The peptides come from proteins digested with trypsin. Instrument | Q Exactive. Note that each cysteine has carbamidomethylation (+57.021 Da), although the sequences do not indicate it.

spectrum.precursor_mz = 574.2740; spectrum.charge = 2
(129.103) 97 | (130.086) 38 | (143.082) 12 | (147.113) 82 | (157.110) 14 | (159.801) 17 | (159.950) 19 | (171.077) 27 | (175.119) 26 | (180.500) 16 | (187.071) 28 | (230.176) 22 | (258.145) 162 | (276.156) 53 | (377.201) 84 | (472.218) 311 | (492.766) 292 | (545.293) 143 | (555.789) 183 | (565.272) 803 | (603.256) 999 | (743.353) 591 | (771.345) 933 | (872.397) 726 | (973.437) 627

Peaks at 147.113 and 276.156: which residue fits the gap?
The peaks are 129.043 apart, matching glutamate (E) with residue mass 129.043.

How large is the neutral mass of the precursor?
1146.533 Da, obtained as 2 × (m/z − 1.00728).

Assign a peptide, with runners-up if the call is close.
RDAEMPATEK
Estimated confidence: 99%

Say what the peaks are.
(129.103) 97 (y1-H2O) | (130.086) 38 (y1-NH3) | (143.082) 12 (unknown) | (147.113) 82 (y1) | (157.110) 14 (unknown) | (159.801) 17 (unknown) | (159.950) 19 (unknown) | (171.077) 27 (unknown) | (175.119) 26 (unknown) | (180.500) 16 (unknown) | (187.071) 28 (int. DA) | (230.176) 22 (unknown) | (258.145) 162 (y2-H2O) | (276.156) 53 (y2) | (377.201) 84 (y3) | (472.218) 311 (b4) | (492.766) 292 (unknown) | (545.293) 143 (y5) | (555.789) 183 (unknown) | (565.272) 803 (p-H2O^2+) | (603.256) 999 (b5) | (743.353) 591 (a7) | (771.345) 933 (b7) | (872.397) 726 (b8) | (973.437) 627 (y9-H2O)